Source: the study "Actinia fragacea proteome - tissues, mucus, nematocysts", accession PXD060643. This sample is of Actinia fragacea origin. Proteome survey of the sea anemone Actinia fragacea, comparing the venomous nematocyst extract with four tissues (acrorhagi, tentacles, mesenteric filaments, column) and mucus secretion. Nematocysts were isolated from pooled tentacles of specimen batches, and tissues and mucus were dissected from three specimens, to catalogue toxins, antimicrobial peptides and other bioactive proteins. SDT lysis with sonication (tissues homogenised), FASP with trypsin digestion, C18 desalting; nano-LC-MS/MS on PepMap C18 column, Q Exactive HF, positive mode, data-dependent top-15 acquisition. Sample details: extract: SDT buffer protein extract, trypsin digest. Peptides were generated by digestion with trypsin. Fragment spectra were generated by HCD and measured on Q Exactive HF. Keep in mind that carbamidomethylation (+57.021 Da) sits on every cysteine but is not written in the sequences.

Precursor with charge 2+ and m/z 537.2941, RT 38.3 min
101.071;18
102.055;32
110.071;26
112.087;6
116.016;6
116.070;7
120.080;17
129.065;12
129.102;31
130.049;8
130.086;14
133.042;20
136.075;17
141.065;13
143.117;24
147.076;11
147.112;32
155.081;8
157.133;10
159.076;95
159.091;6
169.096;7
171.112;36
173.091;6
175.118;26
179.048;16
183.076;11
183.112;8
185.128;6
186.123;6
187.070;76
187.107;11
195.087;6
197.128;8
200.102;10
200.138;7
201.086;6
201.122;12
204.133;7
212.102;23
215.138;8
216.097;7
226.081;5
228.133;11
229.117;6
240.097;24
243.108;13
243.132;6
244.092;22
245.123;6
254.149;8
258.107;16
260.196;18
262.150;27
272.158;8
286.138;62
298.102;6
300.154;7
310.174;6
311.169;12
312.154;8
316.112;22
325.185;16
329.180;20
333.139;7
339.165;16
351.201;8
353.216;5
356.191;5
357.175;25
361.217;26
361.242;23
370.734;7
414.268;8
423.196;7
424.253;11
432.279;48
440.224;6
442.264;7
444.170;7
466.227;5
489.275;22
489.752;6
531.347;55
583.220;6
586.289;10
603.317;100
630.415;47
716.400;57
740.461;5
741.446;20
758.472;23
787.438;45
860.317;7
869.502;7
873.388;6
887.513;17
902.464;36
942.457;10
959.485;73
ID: DAEQVVATLK (99%)
Modified residues: none | Theoretical neutral mass: 1072.5764 Da | Mass error: -2.6 ppm | Backbone bonds with an ion: 8 of 9 | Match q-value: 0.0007 | Observed mass: 1072.574 Da
Assignments: 159.08 = a2+ | 187.07 = b2+ | 531.35 = y5+ | 432.28 = y4+ | 630.42 = y6+ | 147.11 = y1+ | 102.06 = immonium E | 129.10 = y1-H2O+ | 357.18 = int(EQV) | 361.24 = y3+ | 758.47 = y7+ | 316.11 = b3+ | 741.45 = y7-NH3+ | 101.07 = immonium Q | 260.20 = y2+ | 887.51 = y8+ | 339.17 = int(EQV-H2O) | 130.09 = y1-NH3+ | 272.16 = int(VAT) | 254.15 = int(VAT-H2O) | 414.27 = y4-H2O+ | 869.50 = y8-H2O+ | 444.17 = b4+ | 370.73 = y7-H2O++ | 298.10 = b3-H2O+ | 740.46 = y7-H2O+